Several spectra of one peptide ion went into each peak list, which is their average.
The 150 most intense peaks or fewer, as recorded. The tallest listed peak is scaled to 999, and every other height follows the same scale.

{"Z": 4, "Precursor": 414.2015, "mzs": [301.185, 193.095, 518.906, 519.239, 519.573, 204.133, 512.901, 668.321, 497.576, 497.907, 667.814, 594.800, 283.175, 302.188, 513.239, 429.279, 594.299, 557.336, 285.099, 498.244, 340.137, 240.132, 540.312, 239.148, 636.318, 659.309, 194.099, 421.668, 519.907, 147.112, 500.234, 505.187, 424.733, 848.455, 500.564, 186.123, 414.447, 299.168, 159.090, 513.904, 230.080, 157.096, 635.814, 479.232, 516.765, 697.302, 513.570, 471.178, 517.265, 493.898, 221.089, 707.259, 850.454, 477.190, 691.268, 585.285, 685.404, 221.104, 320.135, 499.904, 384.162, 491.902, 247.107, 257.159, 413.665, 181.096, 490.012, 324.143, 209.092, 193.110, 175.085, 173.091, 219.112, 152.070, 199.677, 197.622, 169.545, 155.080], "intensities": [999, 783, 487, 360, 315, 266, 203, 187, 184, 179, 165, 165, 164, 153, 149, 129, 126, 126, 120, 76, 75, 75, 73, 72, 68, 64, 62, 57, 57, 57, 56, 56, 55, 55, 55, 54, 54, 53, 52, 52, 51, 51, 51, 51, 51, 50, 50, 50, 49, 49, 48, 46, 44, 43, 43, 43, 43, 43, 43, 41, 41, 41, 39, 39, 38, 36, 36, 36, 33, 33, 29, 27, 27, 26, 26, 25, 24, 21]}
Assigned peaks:
ion	m/z
y3	301.185
internal GY-CO	193.095
y12 3+	518.906
y12 3+ isotope	519.239
y12 3+ 2nd isotope	519.573
y2	204.133
y10 2+ isotope	668.321
y10 2+	667.814
y9 2+ isotope	594.800
y3-H2O	283.175
y3 isotope	302.188
y4	429.279
y9 2+	594.299
y5	557.336
internal M(ox)H	285.099
internal HW(ox)	340.137
y5-NH3	540.312
y10-CH4SO 2+ isotope	636.318
internal GY-CO isotope	194.099
y12 3+ 3rd isotope	519.907
y1	147.112
y11 3+ isotope	500.234
internal GYM(ox)H	505.187
y7 2+	424.733
y7	848.455
y11 3+ 2nd isotope	500.564
y2-H2O	186.123
immonium W	159.090
b2	157.096
y10-CH4SO 2+	635.814
internal GY	221.089
y11 3+	499.904
internal QK	257.159
internal PG	155.080
Putative peptide: VGYM(ox)HW(ox)YQQKPGK
Estimated confidence: uncertain, 60%
Other possibilities: VGYM(ox)H(ox)WYQQKPGK [outside chance, 35%]

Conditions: Precursor fragmentation: HCD.